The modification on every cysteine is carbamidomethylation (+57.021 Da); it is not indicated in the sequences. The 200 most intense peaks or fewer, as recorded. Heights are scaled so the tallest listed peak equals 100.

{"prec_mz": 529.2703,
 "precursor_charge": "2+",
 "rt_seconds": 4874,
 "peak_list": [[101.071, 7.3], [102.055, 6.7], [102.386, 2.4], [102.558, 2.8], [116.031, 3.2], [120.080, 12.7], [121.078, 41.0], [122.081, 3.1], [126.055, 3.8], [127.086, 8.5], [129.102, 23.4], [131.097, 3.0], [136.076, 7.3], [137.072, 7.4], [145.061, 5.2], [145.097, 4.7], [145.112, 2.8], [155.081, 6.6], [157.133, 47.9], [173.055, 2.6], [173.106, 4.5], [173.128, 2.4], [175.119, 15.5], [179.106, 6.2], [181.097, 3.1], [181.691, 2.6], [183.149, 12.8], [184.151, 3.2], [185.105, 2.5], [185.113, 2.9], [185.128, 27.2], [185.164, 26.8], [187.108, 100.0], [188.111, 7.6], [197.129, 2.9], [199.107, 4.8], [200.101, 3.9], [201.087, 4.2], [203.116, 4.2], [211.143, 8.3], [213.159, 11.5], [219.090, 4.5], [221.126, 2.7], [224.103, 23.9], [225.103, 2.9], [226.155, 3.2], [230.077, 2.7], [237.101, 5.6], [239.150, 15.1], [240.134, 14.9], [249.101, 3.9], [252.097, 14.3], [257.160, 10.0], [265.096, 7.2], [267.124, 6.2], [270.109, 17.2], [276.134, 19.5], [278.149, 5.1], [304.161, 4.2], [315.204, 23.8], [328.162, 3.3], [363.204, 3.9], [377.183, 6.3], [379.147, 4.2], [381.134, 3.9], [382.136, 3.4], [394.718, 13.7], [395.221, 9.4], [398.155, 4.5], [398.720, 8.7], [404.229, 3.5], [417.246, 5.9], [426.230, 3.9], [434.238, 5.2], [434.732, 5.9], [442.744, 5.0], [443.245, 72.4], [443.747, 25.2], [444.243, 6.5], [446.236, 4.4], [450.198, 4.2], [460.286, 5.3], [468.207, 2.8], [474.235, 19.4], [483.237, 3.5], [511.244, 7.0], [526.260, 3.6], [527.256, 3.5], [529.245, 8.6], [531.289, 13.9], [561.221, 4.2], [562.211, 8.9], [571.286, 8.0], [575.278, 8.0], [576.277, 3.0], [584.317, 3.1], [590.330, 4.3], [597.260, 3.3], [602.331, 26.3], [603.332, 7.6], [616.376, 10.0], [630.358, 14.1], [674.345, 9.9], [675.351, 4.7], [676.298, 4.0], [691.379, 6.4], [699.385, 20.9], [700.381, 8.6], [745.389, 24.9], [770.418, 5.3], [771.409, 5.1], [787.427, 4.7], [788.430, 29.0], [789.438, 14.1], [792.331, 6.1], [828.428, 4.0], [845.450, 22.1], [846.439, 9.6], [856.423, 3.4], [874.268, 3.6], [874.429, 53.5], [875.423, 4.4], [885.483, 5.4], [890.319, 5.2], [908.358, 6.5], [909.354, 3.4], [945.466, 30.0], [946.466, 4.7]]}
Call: DGPPTFQKPA, 0.99
PTMs: none
Formula: C48H72N12O15
Theoretical neutral mass: 1056.5240 Da
Precursor error: +1.9 ppm
Intensity explained: 38%
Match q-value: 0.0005
Termini: one end was not made by the enzyme
Order taken from the database: D1-G2, F6-Q7, P9-A10
Annotation: 187.108 y2 +PA; 315.204 y3 +K; 590.330 y5 +FQ; 691.379 y6 +T; 788.430 y7 +P; 394.718 y7^2; 885.483 y8 +P; 443.245 y8^2; 173.055 b2 +DG; 270.109 b3 +P; 468.207 b5 +PT; 674.345 y6-NH3; 770.418 y7-H2O; 771.409 y7-NH3; 434.238 y8-H2O^2; 434.732 y8-NH3^2; 252.097 b3-H2O; 450.198 b5-H2O; 145.061 a2; 377.183 int(TFQ); 404.229 int(FQK); 474.235 int(PTFQ); 571.286 int(PPTFQ); 602.331 int(PTFQK); 699.385 int(PPTFQK); 101.071 imm. Q; 120.080 imm. F; 188.111 y2 isotope; 395.221 y7^2 isotope; 443.747 y8^2 isotope; 603.332 int(PTFQK) isotope; 675.351 y6-NH3 isotope; 789.438 y7 isotope

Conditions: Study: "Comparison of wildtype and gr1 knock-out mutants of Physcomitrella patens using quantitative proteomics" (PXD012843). The sample was taken from Physcomitrium patens. Sample conditions: material: protonema; treatment: low light; mixed genotypes: wild type background (plastid roGFP2 sensor line) and gr1 knockout. Peptides were produced with trypsin as the protease. Note that the data were acquired on Q Exactive with HCD fragmentation.